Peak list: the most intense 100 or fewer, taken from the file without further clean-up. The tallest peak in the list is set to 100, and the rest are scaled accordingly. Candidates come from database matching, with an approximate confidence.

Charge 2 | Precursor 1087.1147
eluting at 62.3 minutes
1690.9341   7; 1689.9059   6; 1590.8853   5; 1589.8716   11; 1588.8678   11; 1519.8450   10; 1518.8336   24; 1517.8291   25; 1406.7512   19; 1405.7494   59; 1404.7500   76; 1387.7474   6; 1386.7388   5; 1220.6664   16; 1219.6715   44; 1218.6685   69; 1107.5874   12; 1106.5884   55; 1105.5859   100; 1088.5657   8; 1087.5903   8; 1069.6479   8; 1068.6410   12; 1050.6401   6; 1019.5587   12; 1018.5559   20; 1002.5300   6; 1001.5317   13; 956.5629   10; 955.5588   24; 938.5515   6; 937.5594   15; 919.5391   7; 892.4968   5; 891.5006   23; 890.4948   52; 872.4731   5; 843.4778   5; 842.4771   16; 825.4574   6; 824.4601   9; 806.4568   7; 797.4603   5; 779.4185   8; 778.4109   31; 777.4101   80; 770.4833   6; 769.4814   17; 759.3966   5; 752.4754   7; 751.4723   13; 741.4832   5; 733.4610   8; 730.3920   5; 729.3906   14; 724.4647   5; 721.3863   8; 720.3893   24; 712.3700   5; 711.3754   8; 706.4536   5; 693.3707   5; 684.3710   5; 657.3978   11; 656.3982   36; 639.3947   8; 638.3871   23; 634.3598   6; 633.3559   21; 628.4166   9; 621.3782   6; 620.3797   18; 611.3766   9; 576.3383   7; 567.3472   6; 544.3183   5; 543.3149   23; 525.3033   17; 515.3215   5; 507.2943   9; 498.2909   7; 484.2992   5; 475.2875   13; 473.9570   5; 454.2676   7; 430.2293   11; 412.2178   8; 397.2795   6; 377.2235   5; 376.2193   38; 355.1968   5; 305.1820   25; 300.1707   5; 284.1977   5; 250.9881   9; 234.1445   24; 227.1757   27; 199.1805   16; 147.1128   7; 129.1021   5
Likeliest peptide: LLLGSTALWLSQLGSGTVAASK
Confidence in the match: 0.99
Could also be: -
Modified residues: none
Molecular formula: C98H165N25O30
Theoretical neutral mass: 2172.2154 Da
Precursor error: -0.3 ppm
Share of listed intensity explained: 80%
Cleavages seen: 19 of 21
Protein match: UDP-glucose:glycoprotein glucosyltransferase 2 (UGGT2, Q9NYU1)
Location: 12-33
Observed mass: 2172.215 Da
Residues whose order the peaks leave open: L3-G4
Peak assignments:
1105.5859: y12
777.4101: y9
1404.7500: y14
1218.6685: y13
1405.7494: y14 iso1
1106.5884: y12 iso1
890.4948: y10
1219.6715: y13 iso1
376.2193: y4
656.3982: b7
778.4109: y9 iso1
227.1757: b2
305.1820: y3
1517.8291: y15
955.5588: b9
234.1445: y2
1518.8336: y15 iso1
720.3893: y8
891.5006: y10 iso1
638.3871: b7-H2O
633.3559: y7
1018.5559: y11
1406.7512: y14 iso2
769.4814: b8
199.1805: a2
1220.6664: y13 iso2
937.5594: b9-H2O
475.2875: y5
1001.5317: y11-NH3
751.4723: b8-H2O
1019.5587: y11 iso1
1107.5874: y12 iso2
1068.6410: b10
1588.8678: y16
1589.8716: y16 iso1
657.3978: b7 iso1
956.5629: b9 iso1
1519.8450: y15 iso2
721.3863: y8 iso1
1069.6479: b10 iso1
639.3947: b7-H2O iso1
779.4185: y9 iso2
576.3383: y6
147.1128: y1
752.4754: b8-H2O iso1
1387.7474: y14-H2O iso1
634.3598: y7 iso1
1050.6401: b10-H2O
770.4833: b8 iso1
567.3472: b6-H2O
1689.9059: y17
1002.5300: y11-NH3 iso1
397.2795: b4
377.2235: y4 iso1
284.1977: internal-LLG
1590.8853: y16 iso2
759.3966: y9-H2O
892.4968: y10 iso2
129.1021: y1-H2O
1386.7388: y14-H2O
300.1707: internal-LW
741.4832: a8

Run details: The biological source of the sample is Homo sapiens. Proteins were proteolysed with trypsin. For these spectra the fragmentation method was HCD.